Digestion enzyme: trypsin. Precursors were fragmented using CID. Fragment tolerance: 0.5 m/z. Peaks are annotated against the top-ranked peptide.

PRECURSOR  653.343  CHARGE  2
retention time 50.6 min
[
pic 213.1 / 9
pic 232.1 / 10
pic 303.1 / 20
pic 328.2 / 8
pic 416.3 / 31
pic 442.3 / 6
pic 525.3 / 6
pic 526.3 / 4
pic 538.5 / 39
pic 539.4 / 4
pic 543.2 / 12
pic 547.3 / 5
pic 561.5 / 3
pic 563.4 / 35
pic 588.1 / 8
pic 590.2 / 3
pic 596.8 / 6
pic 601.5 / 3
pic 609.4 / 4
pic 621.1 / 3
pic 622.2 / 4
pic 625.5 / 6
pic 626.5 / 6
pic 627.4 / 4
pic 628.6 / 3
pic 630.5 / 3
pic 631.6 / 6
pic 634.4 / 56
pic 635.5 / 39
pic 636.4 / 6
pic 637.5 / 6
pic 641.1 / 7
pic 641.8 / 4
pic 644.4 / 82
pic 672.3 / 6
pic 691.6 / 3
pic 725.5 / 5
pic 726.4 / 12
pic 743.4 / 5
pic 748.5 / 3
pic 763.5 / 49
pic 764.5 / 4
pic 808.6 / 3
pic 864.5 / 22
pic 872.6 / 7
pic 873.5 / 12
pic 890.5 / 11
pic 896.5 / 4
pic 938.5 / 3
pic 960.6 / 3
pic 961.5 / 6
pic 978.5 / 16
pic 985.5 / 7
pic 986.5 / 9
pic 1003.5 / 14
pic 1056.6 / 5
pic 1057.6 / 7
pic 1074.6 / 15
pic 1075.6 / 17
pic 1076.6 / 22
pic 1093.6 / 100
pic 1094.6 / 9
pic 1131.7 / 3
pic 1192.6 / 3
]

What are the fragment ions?
m/z 232.1: y2 +GR
m/z 303.1: y3 +A
m/z 416.3: y4 +L
m/z 563.4: y5 +F
m/z 634.4: y6 +A
m/z 763.5: y7 +E
m/z 864.5: y8 +T
m/z 978.5: y9 +N
m/z 1093.6: y10 +D
m/z 547.3: y10++
m/z 1192.6: y11 +V
m/z 596.8: y11++
m/z 213.1: b2 +LV
m/z 328.2: b3 +D
m/z 442.3: b4 +N
m/z 543.2: b5 +T
m/z 672.3: b6 +E
m/z 743.4: b7 +A
m/z 890.5: b8 +F
m/z 1003.5: b9 +L
m/z 1074.6: b10 +A
m/z 1131.7: b11 +G
m/z 960.6: y9-H2O
m/z 961.5: y9-NH3
m/z 1075.6: y10-H2O
m/z 1076.6: y10-NH3
m/z 538.5: y10-H2O++
m/z 588.1: y11-H2O++
m/z 525.3: b5-H2O
m/z 725.5: b7-H2O
m/z 726.4: b7-NH3
m/z 872.6: b8-H2O
m/z 873.5: b8-NH3
m/z 985.5: b9-H2O
m/z 986.5: b9-NH3
m/z 1056.6: b10-H2O
m/z 1057.6: b10-NH3
m/z 644.4: precursor-H2O++
m/z 764.5: y7 iso1
m/z 1094.6: y10 iso1

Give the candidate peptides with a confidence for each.
LVDNTEAFLAGR [0.99]